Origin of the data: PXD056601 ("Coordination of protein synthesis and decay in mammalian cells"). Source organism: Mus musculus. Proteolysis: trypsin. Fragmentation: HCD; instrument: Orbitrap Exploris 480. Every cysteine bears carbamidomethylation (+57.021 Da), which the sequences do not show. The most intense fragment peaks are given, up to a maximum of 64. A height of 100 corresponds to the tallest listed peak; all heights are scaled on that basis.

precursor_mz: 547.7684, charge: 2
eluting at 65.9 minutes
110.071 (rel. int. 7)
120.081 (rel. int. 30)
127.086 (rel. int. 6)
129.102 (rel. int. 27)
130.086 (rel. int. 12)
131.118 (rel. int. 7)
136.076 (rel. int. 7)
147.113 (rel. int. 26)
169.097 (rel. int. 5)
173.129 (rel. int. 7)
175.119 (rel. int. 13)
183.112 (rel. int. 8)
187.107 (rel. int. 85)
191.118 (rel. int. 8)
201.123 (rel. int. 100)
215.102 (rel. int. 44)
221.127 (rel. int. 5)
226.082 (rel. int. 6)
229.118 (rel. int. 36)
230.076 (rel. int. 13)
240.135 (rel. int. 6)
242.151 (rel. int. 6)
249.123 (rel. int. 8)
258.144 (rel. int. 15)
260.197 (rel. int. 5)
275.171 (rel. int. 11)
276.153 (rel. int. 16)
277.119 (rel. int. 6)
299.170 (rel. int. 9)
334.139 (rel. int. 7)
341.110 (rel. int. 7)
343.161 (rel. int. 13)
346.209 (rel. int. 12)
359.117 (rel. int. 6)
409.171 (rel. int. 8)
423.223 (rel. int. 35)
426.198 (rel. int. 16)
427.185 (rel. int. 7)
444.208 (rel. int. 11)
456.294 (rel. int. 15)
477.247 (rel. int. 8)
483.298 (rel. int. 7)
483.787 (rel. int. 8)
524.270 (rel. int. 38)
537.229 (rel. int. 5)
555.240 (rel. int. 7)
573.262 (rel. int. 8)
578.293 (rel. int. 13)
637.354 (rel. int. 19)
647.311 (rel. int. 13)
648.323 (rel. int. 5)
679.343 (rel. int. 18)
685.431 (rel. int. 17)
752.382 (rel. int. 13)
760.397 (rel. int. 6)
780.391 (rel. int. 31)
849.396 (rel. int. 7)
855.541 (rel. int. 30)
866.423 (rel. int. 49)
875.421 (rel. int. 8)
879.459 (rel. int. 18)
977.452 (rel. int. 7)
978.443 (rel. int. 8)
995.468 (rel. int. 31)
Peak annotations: immonium F (120.081), y1-H2O (129.102), y1-NH3 (130.086), y1 (147.113), a2 (201.123), int(TF-CO) (221.127), b2 (229.118), int(ND) (230.076), int(TF) (249.123), y2-H2O (258.144), y2 (276.153), int(FE) (277.119), int(END-H2O) (341.110), b3 (343.161), int(END) (359.117), y3 (423.223), int(NDLT) (444.208), y4 (524.270), y5 (637.354), y6 (752.382), y7-NH3 (849.396), y7 (866.423), y8-H2O (977.452), y8-NH3 (978.443), y8 (995.468)
Ranked matches:
#1 VENDLTFEK (very high, 99%)
Mods: none
Formula: C48H75N11O18
Calculated mass: 1093.5292 Da
Error: -6.3 ppm
Share of listed intensity explained: 52%
Bond coverage: 8 of 8
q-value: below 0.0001
Species: Mus musculus